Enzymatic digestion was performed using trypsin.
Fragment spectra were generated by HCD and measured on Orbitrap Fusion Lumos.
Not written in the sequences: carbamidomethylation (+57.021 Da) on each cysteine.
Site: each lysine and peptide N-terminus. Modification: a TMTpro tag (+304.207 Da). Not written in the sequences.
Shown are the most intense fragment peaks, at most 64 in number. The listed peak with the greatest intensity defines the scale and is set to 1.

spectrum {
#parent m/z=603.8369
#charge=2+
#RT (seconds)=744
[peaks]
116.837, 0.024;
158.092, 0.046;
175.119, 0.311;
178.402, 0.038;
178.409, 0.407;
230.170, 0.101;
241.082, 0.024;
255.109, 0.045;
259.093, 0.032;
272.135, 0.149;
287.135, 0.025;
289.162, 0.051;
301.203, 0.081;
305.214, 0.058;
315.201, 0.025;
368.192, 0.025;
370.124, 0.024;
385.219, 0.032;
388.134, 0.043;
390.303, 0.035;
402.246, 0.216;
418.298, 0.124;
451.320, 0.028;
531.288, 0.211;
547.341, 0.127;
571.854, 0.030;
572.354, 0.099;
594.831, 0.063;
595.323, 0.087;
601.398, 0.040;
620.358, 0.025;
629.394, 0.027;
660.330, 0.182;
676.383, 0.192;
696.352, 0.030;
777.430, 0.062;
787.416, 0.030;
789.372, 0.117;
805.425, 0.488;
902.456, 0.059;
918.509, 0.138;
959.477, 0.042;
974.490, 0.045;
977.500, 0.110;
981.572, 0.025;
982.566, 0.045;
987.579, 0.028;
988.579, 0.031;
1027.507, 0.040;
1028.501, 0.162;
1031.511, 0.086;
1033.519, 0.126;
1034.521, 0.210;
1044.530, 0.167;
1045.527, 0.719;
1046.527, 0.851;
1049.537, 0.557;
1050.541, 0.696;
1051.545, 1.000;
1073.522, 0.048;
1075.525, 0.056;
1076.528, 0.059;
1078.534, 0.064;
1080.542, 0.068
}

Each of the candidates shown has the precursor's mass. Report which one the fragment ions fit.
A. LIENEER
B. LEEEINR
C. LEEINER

B: LEEEINR.

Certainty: 99%
Annotated peaks: 805.425 [b4], 175.119 [y1], 402.246 [y3], 531.288 [y4], 676.383 [b3], 660.330 [y5], 272.135 [y2-NH3], 918.509 [b5], 547.341 [b2], 418.298 [b1], 789.372 [y6], 595.323 [precursor-NH3(2+)], 594.831 [precursor-H2O(2+)], 777.430 [a4], 305.214 [intact tag], 289.162 [y2], 158.092 [y1-NH3], 388.134 [int EEE], 390.303 [a1], 385.219 [y3-NH3], 787.416 [b4-H2O], 370.124 [int EEE-H2O]